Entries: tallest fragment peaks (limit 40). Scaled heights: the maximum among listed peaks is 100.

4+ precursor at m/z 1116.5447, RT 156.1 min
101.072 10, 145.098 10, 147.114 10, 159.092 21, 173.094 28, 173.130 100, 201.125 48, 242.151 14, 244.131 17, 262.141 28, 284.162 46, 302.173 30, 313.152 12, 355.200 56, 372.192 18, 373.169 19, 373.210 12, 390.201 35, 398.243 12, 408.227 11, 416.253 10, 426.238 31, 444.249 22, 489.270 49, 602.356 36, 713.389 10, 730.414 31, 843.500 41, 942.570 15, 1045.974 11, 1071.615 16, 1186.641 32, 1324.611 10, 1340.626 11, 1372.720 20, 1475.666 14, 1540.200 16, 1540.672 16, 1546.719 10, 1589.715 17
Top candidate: SLTAAPEGSIVLLHAC(+57.02)C(+57.02)HNPTGMDLTSEQWDEVLQIVQDK
Probability correct: 90%
Molecular formula: C191H304N52O65S3
Bonds covered: 15 of 39
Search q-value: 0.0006
Protein's organism: Candida albicans
Measured neutral mass: 4462.150 Da
Ions assigned:
ion	m/z
y1	147.114
y2	262.141
y3	390.201
y4	489.270
y5	602.356
y6	730.414
y7	843.500
y8	942.570
y9	1071.615
y10	1186.641
y11	1372.720
b2	201.125
b3	302.173
b4	373.210
b5	444.249
y2-H2O	244.131
y3-H2O	372.192
y6-NH3	713.389
b3-H2O	284.162
b4-H2O	355.200
b5-H2O	426.238
a2	173.130
a5	416.253
int. TA-CO	145.098
int. TA	173.094
int. LQ	242.151
int. NPT	313.152
Q immonium	101.072
W immonium	159.092

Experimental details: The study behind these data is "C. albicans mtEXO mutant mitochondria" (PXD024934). The biological material was derived from Candida albicans. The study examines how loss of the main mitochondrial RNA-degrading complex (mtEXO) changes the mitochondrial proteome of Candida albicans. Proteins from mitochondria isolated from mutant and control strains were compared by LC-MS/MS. Sample conditions: material: isolated mitochondria; extract: FASP trypsin digest. The protease here was trypsin. For these measurements the instrument was LTQ Orbitrap Elite and fragmentation was done by HCD.